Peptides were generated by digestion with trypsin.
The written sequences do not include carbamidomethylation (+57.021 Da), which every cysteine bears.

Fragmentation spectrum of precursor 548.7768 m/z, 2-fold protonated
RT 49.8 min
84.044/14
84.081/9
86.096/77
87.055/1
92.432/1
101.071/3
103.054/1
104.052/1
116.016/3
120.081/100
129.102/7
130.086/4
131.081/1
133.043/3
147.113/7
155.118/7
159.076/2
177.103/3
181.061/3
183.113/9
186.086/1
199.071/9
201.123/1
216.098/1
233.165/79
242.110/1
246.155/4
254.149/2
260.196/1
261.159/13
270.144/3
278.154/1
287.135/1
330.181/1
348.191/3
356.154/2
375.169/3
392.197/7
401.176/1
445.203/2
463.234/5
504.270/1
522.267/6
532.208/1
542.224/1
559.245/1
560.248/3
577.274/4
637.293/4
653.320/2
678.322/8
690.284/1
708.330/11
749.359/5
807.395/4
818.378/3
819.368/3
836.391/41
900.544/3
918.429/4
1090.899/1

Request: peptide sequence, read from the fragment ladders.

The precursor, m/z 548.7768 with charge state 2+, has neutral mass 1095.539 Da.

We read the y series from the C-terminus, starting from water plus a proton (19.018):
y1 147.113: +128.095 = K
y2 278.154: +131.041 = M
y3 392.197: +114.043 = N
y4 463.234: +71.037 = A
y5 577.274: +114.040 = N
y6 678.322: +101.048 = T
y7 749.359: +71.037 = A
y8 836.391: +87.032 = S
The whole peptide (MH+) lies 260.16 above the last y ion, matching a gap that fits F + L/I (order open)

The b-ion series, read from the N-terminus, with a start of 1.007 (one proton):
b2 261.159: +260.152 = a gap that fits F + L/I (order open)
b3 348.191: +87.032 = S

Together the steps give {260.152}SATNANMK, with each open stretch written as its mass.

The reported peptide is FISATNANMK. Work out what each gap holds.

260.152 Da is FI, whose residues add up to 260.152.
Total: 1095.538 Da calculated, 1095.539 Da from the precursor.

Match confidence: 0.99
Matched peaks:
ion	m/z
imm F	120.08
a2	233.17
imm L/I	86.10
y8	836.39
b2	261.16
internal IS-H2O	183.11
imm K-NH3	84.08
y6	678.32
y1-H2O	129.10
y1	147.11
y3	392.20
y4	463.23
y7	749.36
y1-NH3	130.09
y5	577.27
y8-H2O	818.38
y5-NH3	560.25
y3-NH3	375.17
b3	348.19
y8-NH3	819.37
internal SA	159.08
internal ATN	287.14
b3-H2O	330.18
internal NA	186.09
imm M	104.05
imm N	87.06
internal IS	201.12
internal SA-CO	131.08
internal TN	216.10
y2	278.15
internal TNAN	401.18